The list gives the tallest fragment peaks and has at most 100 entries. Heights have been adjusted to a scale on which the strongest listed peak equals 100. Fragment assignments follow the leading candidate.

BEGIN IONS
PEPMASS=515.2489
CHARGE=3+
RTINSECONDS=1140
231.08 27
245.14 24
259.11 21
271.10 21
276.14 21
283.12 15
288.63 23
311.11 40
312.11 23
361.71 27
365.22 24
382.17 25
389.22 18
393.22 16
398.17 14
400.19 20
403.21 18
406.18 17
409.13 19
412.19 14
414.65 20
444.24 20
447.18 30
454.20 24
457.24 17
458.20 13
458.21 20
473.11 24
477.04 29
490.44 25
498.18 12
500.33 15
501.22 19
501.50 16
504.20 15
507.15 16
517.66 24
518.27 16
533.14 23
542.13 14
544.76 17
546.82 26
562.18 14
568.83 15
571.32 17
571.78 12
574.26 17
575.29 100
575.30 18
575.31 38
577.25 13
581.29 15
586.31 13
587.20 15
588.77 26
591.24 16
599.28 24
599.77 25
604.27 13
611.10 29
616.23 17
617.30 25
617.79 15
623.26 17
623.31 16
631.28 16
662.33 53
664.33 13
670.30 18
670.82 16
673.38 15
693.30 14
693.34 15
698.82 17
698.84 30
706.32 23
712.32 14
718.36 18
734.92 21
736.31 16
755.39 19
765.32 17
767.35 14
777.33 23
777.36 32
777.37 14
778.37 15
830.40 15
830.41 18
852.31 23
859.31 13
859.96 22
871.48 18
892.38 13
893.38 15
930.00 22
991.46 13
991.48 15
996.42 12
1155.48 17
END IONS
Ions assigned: 259.11 (y2-NH3); 276.14 (y2); 283.12 (a2); 311.11 (b2); 389.22 (y3); 501.22 (y4-NH3); 518.27 (y4); 575.29 (y5); 617.30 (y10 2+); 662.33 (y6); 698.84 (y11 2+); 767.35 (b5); 777.36 (y7); 892.38 (y8); 991.48 (y9); 1155.48 (b9)
Peptide: FYK(+114.04)VDDSGEITR (secure, 99%)
Mods: a diglycine remnant of ubiquitin on K3 | Chemical formula: C67H102N18O24 | Calculated monoisotopic mass: 1542.7314 Da | Precursor mass error: -4.2 ppm | Cleavages seen: 10 of 11 | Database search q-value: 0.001 | Measured neutral mass: 1542.725 Da | Residues the ladder does not order: T11-R12

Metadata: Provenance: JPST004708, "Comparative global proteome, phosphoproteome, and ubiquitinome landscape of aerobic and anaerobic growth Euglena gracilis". The origin of the sample is Euglena gracilis. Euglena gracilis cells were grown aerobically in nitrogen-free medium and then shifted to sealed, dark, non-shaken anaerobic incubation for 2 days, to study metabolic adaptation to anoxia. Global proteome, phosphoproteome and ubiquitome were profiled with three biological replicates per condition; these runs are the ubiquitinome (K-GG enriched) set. Recorded for this sample: strain: NIES-48; material: cells; treatment: anaerobic (sealed, dark, no shaking, 2 days); medium: nitrogen-free modified Cramer-Myers medium pH 3.5; extract: K-epsilon-GG ubiquitin remnant peptide enrichment; method: timsTOF HT, 60 min gradient, DDA. The proteins underwent trypsin digestion. Low-resolution MS/MS; allow 0.5 m/z on fragment masses.